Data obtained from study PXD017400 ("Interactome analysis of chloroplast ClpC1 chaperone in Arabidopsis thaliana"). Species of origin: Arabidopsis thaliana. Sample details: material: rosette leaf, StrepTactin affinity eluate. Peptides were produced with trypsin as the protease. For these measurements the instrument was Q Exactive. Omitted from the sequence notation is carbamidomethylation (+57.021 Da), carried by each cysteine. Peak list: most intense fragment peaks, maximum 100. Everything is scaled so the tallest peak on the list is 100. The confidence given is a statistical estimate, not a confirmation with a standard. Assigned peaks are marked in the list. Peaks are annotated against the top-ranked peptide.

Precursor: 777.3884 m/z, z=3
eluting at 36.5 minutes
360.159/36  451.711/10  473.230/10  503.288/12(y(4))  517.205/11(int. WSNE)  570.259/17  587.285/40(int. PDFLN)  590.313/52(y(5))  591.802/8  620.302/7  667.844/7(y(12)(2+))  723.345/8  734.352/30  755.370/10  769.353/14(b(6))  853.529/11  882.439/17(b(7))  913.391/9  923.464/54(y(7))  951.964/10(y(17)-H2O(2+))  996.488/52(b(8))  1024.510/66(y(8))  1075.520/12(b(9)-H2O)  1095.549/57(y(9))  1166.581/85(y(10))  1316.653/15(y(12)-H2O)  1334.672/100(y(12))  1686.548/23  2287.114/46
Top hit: VYFPDFLNPAAATFWSNEIK
P(correct): 0.90
Competing matches: -
Modified residues: none
Chemical formula: C113H156N24O30
Share of listed intensity explained: 73%
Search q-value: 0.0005
Neutral mass: 2329.143 Da